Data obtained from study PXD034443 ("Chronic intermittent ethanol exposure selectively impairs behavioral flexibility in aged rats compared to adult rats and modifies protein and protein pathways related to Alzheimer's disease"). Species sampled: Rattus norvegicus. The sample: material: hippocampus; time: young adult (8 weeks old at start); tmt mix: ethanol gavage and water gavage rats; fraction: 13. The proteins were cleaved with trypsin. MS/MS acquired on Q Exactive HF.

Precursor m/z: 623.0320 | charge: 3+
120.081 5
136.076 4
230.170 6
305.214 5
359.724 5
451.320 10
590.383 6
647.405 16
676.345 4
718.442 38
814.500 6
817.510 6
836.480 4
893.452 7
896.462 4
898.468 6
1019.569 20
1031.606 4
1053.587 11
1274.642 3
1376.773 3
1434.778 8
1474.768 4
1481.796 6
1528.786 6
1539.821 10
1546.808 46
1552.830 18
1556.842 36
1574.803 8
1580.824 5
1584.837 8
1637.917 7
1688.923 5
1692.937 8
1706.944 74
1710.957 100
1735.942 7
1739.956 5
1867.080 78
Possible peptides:
  [+304.2071]-SVVNLVDSIYK[+304.2071] and a sodium ion in place of a proton (+21.982 Da), position not fixed by the fragments (40%)
Measured neutral mass: 1866.074 Da
Marked peaks:
Y immonium 136.076
whole tag 305.214
y1 451.320
b3 590.383
y4 814.500
b5 817.510
b7 1053.587
y9 1376.773
p 1867.080